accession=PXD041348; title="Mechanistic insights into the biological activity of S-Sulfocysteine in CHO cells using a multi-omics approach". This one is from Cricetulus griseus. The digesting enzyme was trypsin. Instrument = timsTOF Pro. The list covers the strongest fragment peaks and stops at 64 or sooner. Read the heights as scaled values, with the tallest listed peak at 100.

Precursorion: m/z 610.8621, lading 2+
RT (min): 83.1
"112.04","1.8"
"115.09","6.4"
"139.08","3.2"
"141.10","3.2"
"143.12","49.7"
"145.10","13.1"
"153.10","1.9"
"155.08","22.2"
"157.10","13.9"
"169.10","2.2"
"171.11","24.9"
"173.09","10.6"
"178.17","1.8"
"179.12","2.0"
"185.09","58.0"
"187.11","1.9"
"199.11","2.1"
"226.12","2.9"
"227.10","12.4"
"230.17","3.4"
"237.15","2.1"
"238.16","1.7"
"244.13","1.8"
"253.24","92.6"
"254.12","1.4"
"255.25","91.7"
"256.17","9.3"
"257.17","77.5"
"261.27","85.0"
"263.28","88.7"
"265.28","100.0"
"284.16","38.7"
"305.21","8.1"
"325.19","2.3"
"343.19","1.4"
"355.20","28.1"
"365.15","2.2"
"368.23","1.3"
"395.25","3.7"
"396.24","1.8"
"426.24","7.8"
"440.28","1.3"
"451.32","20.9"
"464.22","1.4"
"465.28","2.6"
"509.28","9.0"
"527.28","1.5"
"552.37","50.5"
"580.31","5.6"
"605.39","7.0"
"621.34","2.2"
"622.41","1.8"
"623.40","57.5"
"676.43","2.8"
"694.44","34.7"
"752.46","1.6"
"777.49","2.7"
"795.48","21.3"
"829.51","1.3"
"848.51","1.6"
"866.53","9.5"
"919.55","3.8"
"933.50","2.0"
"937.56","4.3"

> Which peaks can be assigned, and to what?
451.32 (y1), 552.37 (y2), 623.40 (y3), 694.44 (y4), 795.48 (y5), 866.53 (y6), 937.56 (y7), 185.09 (b2), 284.16 (b3), 355.20 (b4), 426.24 (b5), 527.28 (b6), 605.39 (y3-H2O), 676.43 (y4-H2O), 777.49 (y5-H2O), 848.51 (y6-H2O), 919.55 (y7-H2O), 509.28 (b6-H2O), 580.31 (b7-H2O), 157.10 (a2), 256.17 (a3), 226.12 (internal-AAT-H2O), 244.13 (internal-AAT)

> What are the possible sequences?
(ac)-AAVAATAATK(tmtpro) (high)

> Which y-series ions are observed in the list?
y1, y2, y3, y4, y5, y6 and y7.